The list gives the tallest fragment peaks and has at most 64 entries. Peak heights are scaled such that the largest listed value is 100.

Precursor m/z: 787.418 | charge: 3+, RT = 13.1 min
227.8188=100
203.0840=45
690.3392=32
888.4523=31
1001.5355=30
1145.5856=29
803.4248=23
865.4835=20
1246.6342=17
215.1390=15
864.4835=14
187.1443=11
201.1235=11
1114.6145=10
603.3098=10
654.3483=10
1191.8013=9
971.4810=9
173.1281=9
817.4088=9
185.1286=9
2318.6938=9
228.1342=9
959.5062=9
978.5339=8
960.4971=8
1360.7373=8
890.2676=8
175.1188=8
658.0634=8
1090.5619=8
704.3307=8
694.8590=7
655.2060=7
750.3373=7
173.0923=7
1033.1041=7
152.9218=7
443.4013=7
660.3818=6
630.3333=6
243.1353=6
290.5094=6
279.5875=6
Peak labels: 175.12 -> y1 | 603.31 -> y5 | 690.34 -> y6 | 704.33 -> b6 | 803.42 -> y7 | 817.41 -> b7 | 888.45 -> b8 | 1001.54 -> b9 | 1114.61 -> b10 | 1145.59 -> y11 | 1246.63 -> y12
Best candidate: KAM(+15.99)LEDIAILTGGEVISEELGR (confidence 0.90)
Calculated monoisotopic mass: 2359.2305 Da | Share of listed intensity explained: 33% | Bond coverage: 10 of 21 | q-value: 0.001 | Observed mass: 2359.232 Da | Order not fixed by the main ion series: K1-D6, G12-V15, E18-G21

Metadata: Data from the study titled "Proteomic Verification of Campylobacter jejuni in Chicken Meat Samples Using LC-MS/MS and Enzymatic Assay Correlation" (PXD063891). Species of origin: Campylobacter jejuni. Sample details: material: bacterial colonies isolated from retail chicken meat; medium: selective agar, microaerobic, 37 °C; extract: whole-cell lysate, in-gel trypsin digest. Enzymatic digestion was performed using trypsin. Instrument = Orbitrap Exploris 240.